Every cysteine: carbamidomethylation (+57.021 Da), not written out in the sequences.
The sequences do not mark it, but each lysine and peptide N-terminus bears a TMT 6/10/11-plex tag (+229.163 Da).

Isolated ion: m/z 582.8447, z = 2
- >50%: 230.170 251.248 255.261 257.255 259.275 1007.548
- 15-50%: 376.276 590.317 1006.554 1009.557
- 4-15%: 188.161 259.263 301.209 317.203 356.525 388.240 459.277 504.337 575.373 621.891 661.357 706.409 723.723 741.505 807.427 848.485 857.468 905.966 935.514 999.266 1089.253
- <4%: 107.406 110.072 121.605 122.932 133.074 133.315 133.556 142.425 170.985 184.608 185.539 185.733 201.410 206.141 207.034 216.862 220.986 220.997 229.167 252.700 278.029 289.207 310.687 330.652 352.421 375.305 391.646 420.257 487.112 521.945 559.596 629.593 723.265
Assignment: SAAMAQK, 0.99
Mods: only the fixed ones; Formula: C44[13C]8H91N11[15N]2O14S; Monoisotopic mass: 1163.6738 Da; Precursor error: +0.9 ppm; Bonds covered: 6 of 6; From protein: Intraflagellar transport protein 172 (MGAL_10B000376, A0A8B6GRL5); Residues: 359-365; Species: Mytilus galloprovincialis; Observed mass: 1163.675 Da
Matched peaks: 230.17 [cleaved tag] | 289.21 [a1] | 317.20 [b1] | 376.28 [y1] | 388.24 [b2] | 459.28 [b3] | 504.34 [y2] | 575.37 [y3] | 590.32 [b4] | 661.36 [b5] | 706.41 [y4] | 848.49 [y6]

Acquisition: Organism of origin: Mytilus galloprovincialis. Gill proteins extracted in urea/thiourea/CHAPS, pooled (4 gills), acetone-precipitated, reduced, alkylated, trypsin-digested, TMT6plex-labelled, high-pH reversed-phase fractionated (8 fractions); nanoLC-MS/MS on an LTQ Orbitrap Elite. Digestion of the proteins employed trypsin. Spectrometer: LTQ Orbitrap Elite.